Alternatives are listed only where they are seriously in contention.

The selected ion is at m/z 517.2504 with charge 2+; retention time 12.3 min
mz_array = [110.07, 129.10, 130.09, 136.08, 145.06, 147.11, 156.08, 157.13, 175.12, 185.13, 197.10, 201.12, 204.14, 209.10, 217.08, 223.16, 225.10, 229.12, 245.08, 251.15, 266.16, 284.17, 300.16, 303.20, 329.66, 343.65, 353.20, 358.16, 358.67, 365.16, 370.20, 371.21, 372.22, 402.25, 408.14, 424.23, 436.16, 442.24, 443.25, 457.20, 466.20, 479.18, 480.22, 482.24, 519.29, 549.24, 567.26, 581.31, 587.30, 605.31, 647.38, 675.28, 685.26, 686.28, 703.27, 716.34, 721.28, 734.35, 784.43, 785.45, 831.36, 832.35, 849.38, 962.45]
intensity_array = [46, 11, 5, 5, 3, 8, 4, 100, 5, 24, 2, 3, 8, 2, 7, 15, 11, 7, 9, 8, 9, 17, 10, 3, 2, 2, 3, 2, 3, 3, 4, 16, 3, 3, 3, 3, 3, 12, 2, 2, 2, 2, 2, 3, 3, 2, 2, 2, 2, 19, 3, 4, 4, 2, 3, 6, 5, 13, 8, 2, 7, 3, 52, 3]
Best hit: ALDEYASHK
How sure: 99%
Share of listed intensity explained: 78%
Cleavages seen: 8 of 8
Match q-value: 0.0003
Residues whose order the peaks leave open: none
Fragment annotation: 110.07 immonium H, 129.10 y1-H2O+, 130.09 y1-NH3+, 136.08 immonium Y, 147.11 y1+, 157.13 a2+, 185.13 b2+, 197.10 int SH-CO, 201.12 int LD-CO, 217.08 int DE-CO, 225.10 int SH, 229.12 int LD, 245.08 int DE, 266.16 y2-H2O+, 284.17 y2+, 300.16 b3+, 353.20 y3-H2O+, 358.16 int LDE, 358.67 y6-H2O++, 371.21 y3+, 408.14 int DEY, 424.23 y4-H2O+, 442.24 y4+, 479.18 int DEYA, 587.30 y5-H2O+, 605.31 y5+, 716.34 y6-H2O+, 734.35 y6+, 831.36 y7-H2O+, 832.35 y7-NH3+, 849.38 y7+, 962.45 y8+

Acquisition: The digesting enzyme was trypsin. Fragmentation technique: HCD.